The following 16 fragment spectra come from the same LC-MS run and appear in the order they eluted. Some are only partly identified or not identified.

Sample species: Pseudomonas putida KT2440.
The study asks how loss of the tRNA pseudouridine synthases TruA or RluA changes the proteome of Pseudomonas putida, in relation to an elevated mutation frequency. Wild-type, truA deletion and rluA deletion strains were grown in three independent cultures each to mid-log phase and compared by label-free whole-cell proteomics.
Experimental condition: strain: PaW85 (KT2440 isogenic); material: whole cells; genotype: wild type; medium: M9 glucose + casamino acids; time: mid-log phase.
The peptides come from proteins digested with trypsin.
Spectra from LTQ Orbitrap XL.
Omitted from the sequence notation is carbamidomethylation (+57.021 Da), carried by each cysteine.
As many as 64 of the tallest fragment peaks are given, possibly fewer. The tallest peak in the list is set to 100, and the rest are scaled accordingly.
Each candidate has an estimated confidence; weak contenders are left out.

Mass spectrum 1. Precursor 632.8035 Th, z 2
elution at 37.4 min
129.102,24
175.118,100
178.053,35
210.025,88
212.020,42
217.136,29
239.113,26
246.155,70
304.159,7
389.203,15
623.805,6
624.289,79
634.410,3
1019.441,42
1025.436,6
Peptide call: no reliable match
Measured neutral mass: 1263.592 Da

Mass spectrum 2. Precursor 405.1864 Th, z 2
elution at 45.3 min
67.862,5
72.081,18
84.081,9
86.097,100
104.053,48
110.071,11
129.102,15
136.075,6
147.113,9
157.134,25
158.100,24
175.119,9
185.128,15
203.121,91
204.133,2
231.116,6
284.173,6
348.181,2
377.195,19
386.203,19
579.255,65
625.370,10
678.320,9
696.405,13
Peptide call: MVSDAMR
Confidence: 0.75
Measured neutral mass: 808.358 Da
Ion assignments: Imm-V (72.081), Imm-M (104.053), y1 (175.119), a2 (203.121), b2 (231.116), y3 (377.195), y5 (579.255), y6 (678.320)

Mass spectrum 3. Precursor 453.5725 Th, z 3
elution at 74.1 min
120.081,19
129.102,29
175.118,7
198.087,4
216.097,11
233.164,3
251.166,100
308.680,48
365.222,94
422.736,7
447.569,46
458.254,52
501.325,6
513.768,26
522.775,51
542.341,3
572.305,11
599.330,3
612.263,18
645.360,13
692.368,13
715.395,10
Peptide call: QSVEKDLAANQR
Confidence: 0.70
Measured neutral mass: 1357.696 Da
Ion assignments: y1 (175.118), b2-H2O (198.087), b2 (216.097), prec-H2O³⁺ (447.569), y8²⁺ (458.254), y9-H2O²⁺ (513.768), y9²⁺ (522.775), b5 (572.305)

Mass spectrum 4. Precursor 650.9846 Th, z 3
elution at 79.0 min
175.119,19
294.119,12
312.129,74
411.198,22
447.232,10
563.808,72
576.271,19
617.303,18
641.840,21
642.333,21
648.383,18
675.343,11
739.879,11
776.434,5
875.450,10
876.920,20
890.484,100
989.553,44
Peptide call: TPGSSMHIHQSLVEAGSGR
Confidence: 0.90
Measured neutral mass: 1949.932 Da
Ion assignments: y1 (175.119), y5 (447.232), y6 (576.271), y18³⁺ (617.303), y7 (675.343), y9 (875.450), y17²⁺ (876.920)
Likely co-fragmented peptide: SSHVNQGGFVLR/2 at m/z 650.84, with b3 (312.129), b4 (411.198), y6 (648.383), y7 (776.434), y8 (890.484), y9 (989.553)

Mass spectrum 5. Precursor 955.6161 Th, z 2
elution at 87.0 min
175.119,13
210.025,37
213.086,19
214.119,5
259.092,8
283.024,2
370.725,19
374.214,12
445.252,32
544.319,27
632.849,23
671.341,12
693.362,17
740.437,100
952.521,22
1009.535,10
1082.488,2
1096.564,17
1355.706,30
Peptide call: none found
Measured neutral mass: 1909.218 Da

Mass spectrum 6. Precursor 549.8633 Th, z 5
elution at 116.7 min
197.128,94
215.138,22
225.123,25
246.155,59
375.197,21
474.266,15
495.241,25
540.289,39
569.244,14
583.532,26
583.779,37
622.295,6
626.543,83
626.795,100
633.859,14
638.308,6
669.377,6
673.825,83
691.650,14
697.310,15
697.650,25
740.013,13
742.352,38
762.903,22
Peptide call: ELGDLKENAEYHAAREEQGMVEAR
Confidence: 0.90
Measured neutral mass: 2744.280 Da
Ion assignments: a2 (215.138), b2-H2O (225.123), y2 (246.155), y3 (375.197), y4 (474.266), y13³⁺ (495.241), y11²⁺ (638.308), y12²⁺ (673.825), y18³⁺ (697.310), y18³⁺ isotope (697.650), y19³⁺ (740.013), y13²⁺ (742.352)

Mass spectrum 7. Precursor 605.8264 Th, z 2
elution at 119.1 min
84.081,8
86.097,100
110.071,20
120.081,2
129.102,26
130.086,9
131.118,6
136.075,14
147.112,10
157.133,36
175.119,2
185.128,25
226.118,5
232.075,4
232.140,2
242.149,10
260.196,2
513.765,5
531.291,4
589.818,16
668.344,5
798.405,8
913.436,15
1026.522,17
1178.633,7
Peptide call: ALLDSSWKYK
Confidence: 0.85
Measured neutral mass: 1209.638 Da
Ion assignments: Imm-K-NH3 (84.081), Imm-L/I (86.097), y1-H2O (129.102), y1-NH3 (130.086), Imm-Y (136.075), y1 (147.112), a2 (157.133), b2 (185.128), y8²⁺ (513.765), y6 (798.405), y7 (913.436), y8 (1026.522)

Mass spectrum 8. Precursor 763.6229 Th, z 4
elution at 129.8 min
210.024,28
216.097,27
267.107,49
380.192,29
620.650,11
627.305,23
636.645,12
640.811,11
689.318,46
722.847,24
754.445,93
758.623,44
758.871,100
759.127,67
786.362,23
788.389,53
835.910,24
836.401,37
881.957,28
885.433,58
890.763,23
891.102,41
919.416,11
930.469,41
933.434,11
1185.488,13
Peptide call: no confident match
Measured neutral mass: 3050.462 Da

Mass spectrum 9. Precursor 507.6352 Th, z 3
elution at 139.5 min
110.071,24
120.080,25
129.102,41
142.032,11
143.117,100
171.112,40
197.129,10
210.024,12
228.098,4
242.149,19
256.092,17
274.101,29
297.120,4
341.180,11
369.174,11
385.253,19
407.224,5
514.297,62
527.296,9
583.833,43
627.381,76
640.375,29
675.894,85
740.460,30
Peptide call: GLALLDRVGLSAHAK
Confidence: 0.90
Measured neutral mass: 1519.884 Da
Ion assignments: Imm-H (110.071), y1-H2O (129.102), a2 (143.117), b2 (171.112), b3 (242.149), y10²⁺ (527.296), y11²⁺ (583.833), y12²⁺ (640.375), y13²⁺ (675.894)

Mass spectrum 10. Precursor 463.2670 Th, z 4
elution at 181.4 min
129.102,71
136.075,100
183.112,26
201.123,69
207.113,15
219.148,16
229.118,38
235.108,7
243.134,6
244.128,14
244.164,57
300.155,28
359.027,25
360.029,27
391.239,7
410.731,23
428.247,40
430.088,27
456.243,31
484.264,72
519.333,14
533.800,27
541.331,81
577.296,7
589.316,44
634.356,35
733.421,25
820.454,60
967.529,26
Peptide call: LKGELLEVFSVDKFPK with an M+1 precursor
Confidence: 0.90
Measured neutral mass: 1849.039 Da (M+1 peak)
Ion assignments: y1-H2O (129.102), int EV-CO (201.123), int FS-CO (207.113), int EV (229.118), int FS (235.108), int EL (243.134), int DK (244.128), y2 (244.164), int GEL (300.155), y3 (391.239), y7²⁺ (410.731), b4 (428.247), y8²⁺ (484.264), y4 (519.333), y9²⁺ (533.800), b5 (541.331), y10-H2O²⁺ (589.316), y5 (634.356), y6 (733.421), y7 (820.454), y8 (967.529)

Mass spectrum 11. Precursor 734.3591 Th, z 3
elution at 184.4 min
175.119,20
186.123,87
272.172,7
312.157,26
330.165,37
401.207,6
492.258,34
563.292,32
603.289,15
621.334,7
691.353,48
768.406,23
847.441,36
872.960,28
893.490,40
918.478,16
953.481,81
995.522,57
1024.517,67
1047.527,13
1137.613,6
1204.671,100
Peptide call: AGNNPLFHAM[+15.9949]VDAGVQAGYPR
Confidence: 0.90
Measured neutral mass: 2200.055 Da
Ion assignments: y1 (175.119), y2 (272.172), y4 (492.258), y5 (563.292), y6 (691.353), y8 (847.441), y9 (918.478)

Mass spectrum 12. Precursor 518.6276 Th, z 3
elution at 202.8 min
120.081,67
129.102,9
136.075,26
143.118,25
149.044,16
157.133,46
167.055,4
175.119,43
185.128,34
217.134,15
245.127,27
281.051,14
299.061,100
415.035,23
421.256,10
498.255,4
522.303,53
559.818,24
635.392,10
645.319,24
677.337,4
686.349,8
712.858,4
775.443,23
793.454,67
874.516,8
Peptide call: unassigned
Measured neutral mass: 1552.861 Da

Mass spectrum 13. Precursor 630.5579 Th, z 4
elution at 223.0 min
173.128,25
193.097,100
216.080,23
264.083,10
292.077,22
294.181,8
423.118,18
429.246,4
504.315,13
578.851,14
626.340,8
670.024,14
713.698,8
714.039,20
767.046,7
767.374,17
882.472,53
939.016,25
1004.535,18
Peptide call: GYCMMIGGEKDVFERLEPLFK
Confidence: 0.90
Measured neutral mass: 2518.202 Da
Ion assignments: a2 (193.097), int CM-CO (264.083), int CM (292.077), y2 (294.181), int CMM (423.118), y4 (504.315), y16³⁺ (626.340), y17³⁺ (670.024), y18³⁺ (713.698), y18³⁺ isotope (714.039), y19³⁺ (767.046), y19³⁺ isotope (767.374), y15²⁺ (882.472), y16²⁺ (939.016), y17²⁺ (1004.535)

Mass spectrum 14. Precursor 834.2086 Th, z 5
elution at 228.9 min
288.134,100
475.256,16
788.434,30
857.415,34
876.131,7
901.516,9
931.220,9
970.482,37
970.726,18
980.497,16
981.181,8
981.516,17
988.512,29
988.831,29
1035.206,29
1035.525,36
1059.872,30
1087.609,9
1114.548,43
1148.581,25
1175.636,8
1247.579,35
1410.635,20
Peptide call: unknown
Measured neutral mass: 4166.007 Da

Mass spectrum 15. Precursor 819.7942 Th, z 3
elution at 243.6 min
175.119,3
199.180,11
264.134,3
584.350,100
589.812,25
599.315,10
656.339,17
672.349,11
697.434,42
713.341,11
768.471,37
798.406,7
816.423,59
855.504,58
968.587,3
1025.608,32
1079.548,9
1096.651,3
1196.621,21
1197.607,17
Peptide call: no confident match
Measured neutral mass: 2456.361 Da

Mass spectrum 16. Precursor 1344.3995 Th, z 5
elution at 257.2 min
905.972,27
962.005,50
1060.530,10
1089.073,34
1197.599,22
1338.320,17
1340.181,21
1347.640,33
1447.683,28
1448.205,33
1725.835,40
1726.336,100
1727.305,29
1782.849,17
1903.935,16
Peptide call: not identified
Measured neutral mass: 6716.961 Da